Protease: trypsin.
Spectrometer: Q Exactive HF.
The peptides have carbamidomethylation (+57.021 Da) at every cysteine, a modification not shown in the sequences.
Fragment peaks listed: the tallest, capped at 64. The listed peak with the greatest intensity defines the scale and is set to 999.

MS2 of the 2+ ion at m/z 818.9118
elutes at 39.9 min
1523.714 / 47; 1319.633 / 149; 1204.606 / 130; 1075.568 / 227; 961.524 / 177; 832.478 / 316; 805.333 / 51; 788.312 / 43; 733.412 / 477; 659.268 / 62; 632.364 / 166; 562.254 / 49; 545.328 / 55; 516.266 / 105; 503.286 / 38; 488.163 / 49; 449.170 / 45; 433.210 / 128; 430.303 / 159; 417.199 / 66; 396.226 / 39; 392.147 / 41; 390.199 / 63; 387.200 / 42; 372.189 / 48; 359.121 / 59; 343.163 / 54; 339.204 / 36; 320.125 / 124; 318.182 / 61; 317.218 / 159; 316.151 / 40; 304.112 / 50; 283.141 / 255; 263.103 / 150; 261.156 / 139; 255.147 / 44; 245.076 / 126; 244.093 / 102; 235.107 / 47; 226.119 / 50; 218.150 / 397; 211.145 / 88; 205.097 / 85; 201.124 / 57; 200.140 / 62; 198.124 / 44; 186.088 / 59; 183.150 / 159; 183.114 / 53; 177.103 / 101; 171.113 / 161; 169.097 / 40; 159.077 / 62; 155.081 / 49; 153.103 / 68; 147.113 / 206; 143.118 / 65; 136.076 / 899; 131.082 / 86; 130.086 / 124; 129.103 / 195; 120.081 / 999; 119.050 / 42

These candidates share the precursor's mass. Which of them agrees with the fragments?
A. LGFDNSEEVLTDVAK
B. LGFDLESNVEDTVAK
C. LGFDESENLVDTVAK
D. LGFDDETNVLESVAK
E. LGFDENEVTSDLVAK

Answer: E
Ion matches (b and y): 9 for A, 9 for B, 12 for C, 9 for D and 18 for E.

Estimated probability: 99%
Assigned peaks: y1+ = 147.113, y2+ = 218.150, y3+ = 317.218, y4+ = 430.303, y5+ = 545.328, y6+ = 632.364, y7+ = 733.412, y8+ = 832.478, y9+ = 961.524, y10+ = 1075.568, y11+ = 1204.606, y12+ = 1319.633, y14+ = 1523.714, b2+ = 171.113, b3+ = 318.182, b4+ = 433.210, b5+ = 562.254, b7+ = 805.333, y1-H2O+ = 129.103, y1-NH3+ = 130.086, y2-H2O+ = 200.140, y2-NH3+ = 201.124, b2-H2O+ = 153.103, b6-NH3+ = 659.268, b7-NH3+ = 788.312, a2+ = 143.118, int GF-CO = 177.103, int GF = 205.097, int FD-CO = 235.107, int EN = 244.093, int DE = 245.076, int FD = 263.103, int TSD = 304.112, int SDL = 316.151, int GFD = 320.125, int NEV = 343.163, int DEN = 359.121, int FDE = 392.147, int EVTS = 417.199, int GFDE = 449.170, int DENE = 488.163, imm. F = 120.081